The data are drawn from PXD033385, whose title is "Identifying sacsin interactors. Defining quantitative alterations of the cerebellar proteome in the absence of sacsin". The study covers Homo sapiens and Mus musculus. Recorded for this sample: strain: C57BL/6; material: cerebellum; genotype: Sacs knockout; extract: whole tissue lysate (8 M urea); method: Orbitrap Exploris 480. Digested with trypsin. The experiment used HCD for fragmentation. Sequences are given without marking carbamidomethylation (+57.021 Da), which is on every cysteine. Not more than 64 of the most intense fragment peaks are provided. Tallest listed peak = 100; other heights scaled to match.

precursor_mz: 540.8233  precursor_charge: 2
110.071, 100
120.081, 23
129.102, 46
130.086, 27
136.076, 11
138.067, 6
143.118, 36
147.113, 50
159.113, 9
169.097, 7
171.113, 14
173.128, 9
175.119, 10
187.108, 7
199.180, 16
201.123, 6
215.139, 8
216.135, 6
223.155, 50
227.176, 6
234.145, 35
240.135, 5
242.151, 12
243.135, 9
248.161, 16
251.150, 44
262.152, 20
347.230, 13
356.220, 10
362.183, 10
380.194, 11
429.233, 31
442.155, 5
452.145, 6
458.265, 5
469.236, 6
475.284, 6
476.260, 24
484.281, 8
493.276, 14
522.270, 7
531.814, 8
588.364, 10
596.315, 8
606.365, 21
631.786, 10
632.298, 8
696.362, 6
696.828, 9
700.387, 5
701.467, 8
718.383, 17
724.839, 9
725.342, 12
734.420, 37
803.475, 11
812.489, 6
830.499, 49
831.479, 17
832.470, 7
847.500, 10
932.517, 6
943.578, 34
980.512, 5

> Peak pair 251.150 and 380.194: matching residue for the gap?
Delta = 129.044; match: glutamate (E) (residue mass 129.043).

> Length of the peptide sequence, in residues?
9 residues long.

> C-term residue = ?
K = lysine.

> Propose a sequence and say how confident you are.
1. HLEILQLSK (confidence 0.99)

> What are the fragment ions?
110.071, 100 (H immonium)
120.081, 23 (n/a)
129.102, 46 (y1-H2O+)
130.086, 27 (y1-NH3+)
136.076, 11 (n/a)
138.067, 6 (n/a)
143.118, 36 (n/a)
147.113, 50 (y1+)
159.113, 9 (n/a)
169.097, 7 (n/a)
171.113, 14 (n/a)
173.128, 9 (int LS-CO)
175.119, 10 (n/a)
187.108, 7 (n/a)
199.180, 16 (int IL-CO)
201.123, 6 (int LS)
215.139, 8 (int LE-CO)
216.135, 6 (y2-H2O+)
223.155, 50 (a2+)
227.176, 6 (int IL)
234.145, 35 (y2+)
240.135, 5 (n/a)
242.151, 12 (int LQ)
243.135, 9 (int LE)
248.161, 16 (n/a)
251.150, 44 (b2+)
262.152, 20 (n/a)
347.230, 13 (y3+)
356.220, 10 (int LEI)
362.183, 10 (b3-H2O+)
380.194, 11 (b3+)
429.233, 31 (n/a)
442.155, 5 (n/a)
452.145, 6 (n/a)
458.265, 5 (y4-NH3+)
469.236, 6 (n/a)
475.284, 6 (y4+)
476.260, 24 (n/a)
484.281, 8 (n/a)
493.276, 14 (b4+)
522.270, 7 (n/a)
531.814, 8 (p-H2O++)
588.364, 10 (y5+)
596.315, 8 (n/a)
606.365, 21 (b5+)
631.786, 10 (n/a)
632.298, 8 (n/a)
696.362, 6 (n/a)
696.828, 9 (n/a)
700.387, 5 (n/a)
701.467, 8 (y6+)
718.383, 17 (n/a)
724.839, 9 (n/a)
725.342, 12 (n/a)
734.420, 37 (b6+)
803.475, 11 (n/a)
812.489, 6 (y7-H2O+)
830.499, 49 (y7+)
831.479, 17 (n/a)
832.470, 7 (n/a)
847.500, 10 (b7+)
932.517, 6 (n/a)
943.578, 34 (y8+)
980.512, 5 (n/a)

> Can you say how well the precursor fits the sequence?
The expected m/z is 540.8242, making the error -1.7 ppm.

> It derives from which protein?
Leucine-rich repeat-containing protein 4B (LRRC4B, Q9NT99, Homo sapiens), residues 111 to 119 (shared; other genes: 1).